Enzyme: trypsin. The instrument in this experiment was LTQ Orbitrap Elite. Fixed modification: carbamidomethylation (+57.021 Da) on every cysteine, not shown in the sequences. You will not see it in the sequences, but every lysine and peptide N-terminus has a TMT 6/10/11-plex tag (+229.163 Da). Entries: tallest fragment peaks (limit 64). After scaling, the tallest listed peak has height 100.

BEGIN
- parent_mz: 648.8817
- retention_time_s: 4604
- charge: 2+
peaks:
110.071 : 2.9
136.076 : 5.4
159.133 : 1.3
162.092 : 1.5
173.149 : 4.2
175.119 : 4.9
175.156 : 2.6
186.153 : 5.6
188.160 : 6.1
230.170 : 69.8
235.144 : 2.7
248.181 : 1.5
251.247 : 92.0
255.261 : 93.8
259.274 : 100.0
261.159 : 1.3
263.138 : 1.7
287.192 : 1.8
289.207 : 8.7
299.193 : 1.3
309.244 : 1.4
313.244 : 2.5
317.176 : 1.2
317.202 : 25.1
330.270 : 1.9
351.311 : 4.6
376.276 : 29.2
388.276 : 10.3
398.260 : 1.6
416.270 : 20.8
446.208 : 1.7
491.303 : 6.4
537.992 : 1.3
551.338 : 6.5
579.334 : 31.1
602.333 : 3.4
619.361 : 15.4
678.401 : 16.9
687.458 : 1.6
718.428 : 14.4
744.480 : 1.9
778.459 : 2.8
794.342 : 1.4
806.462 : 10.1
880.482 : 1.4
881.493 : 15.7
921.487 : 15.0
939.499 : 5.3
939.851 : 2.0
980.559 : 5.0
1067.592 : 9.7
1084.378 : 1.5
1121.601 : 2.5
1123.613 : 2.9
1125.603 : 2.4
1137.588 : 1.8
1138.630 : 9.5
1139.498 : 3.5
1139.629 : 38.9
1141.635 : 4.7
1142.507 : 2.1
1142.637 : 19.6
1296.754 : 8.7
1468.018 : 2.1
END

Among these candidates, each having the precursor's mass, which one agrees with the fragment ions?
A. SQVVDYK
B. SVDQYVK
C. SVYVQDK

The peptide is SVYVQDK (C).

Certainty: 0.99
Fragment matches:
136.076	imm. Y
230.170	whole tag
289.207	a1
317.202	b1
376.276	y1
388.276	a2
398.260	b2-H2O
416.270	b2
491.303	y2
551.338	a3
579.334	b3
602.333	y3-NH3
619.361	y3
678.401	b4
718.428	y4
806.462	b5
881.493	y5
921.487	b6
980.559	y6
1296.754	prec